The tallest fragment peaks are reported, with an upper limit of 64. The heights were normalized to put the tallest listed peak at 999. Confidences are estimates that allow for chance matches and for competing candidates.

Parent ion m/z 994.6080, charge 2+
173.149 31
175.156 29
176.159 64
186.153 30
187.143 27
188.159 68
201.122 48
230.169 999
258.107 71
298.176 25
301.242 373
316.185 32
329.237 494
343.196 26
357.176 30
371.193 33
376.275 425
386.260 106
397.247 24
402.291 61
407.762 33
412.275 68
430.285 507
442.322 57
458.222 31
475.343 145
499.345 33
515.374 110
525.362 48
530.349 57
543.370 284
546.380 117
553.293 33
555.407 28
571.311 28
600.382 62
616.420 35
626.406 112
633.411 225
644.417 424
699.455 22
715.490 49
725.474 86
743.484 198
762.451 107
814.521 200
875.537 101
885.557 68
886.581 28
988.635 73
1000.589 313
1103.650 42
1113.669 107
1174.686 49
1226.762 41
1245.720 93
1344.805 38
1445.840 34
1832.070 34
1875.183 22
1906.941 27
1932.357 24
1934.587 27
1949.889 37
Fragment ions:
- y_1 +K(+229.16), 376.275
- y_2 +V, 475.343
- y_3 +A, 546.380
- y_4 +S, 633.411
- y_5 +E, 762.451
- y_6 +I, 875.537
- y_8 +DI, 1103.650
- y_9 +A, 1174.686
- y_10 +A, 1245.720
- y_12 +TV, 1445.840
- b_1 +(+229.16)-V, 329.237
- b_2 +T, 430.285
- b_3 +I, 543.370
- b_4 +T, 644.417
- b_5 +V, 743.484
- b_6 +A, 814.521
- b_7 +A, 885.557
- b_8 +D, 1000.589
- b_9 +I, 1113.669
- b_10 +I, 1226.762
- b_2-H2O, 412.275
- b_3-H2O, 525.362
- b_4-H2O, 626.406
- b_5-H2O, 725.474
- a_1, 301.242
- a_2, 402.291
- a_3, 515.374
- a_4, 616.420
- a_5, 715.490
- TV internal, 201.122
- AAD internal, 258.107
- TIT-H2O internal, 298.176
- TIT internal, 316.185
- TVAA internal, 343.196
- VAAD internal, 357.176
- AADI internal, 371.193
- cleaved tag, 230.169
Likeliest peptide: (+229.16)-VTITVAADIIESAVK(+229.16) 99%
PTMs: a TMT 6/10/11-plex tag on the N-terminus and a TMT 6/10/11-plex tag on K15 | Monoisotopic mass: 1987.1971 Da | Mass error: +2.2 ppm | Matched intensity: 85% | Backbone bonds with an ion: 14 of 14 | Neutral mass: 1987.201 Da

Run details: Proteins were cut into peptides with trypsin. The peptide ions were fragmented by HCD.